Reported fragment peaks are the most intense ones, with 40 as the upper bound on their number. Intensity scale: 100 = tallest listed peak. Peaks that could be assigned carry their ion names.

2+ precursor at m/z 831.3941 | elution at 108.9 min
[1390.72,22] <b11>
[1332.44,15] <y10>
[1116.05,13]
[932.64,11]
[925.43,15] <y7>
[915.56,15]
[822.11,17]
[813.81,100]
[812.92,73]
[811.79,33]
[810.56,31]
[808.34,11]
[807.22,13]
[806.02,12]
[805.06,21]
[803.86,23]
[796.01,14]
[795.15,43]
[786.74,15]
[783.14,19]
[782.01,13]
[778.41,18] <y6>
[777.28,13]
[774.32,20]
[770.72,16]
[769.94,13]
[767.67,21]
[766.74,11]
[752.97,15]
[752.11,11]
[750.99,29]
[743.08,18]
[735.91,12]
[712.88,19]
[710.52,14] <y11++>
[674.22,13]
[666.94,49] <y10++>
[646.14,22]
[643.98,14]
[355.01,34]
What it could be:
- (+42.01)-SISPYFFDYDLPR | 0.99
Mods: acetylation on the N-terminus; Monoisotopic mass: 1660.7773 Da; Precursor error: -2.2 ppm; Matched intensity: 15%; Cleavages seen: 5 of 12; Precursor neutral mass: 1660.774 Da; Order not shown by the fragments: S1-I2, P4-F6, D8-L11, P12-R13

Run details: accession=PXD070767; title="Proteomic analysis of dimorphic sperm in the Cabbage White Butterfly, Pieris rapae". The sample was sourced from Pieris rapae rapae. Sample conditions: health: wild-caught adult male. Proteolysis: trypsin. Tandem mass spectra were obtained on Orbitrap Fusion Lumos by means of CID fragmentation. Fragment m/z values are accurate only to about 0.5.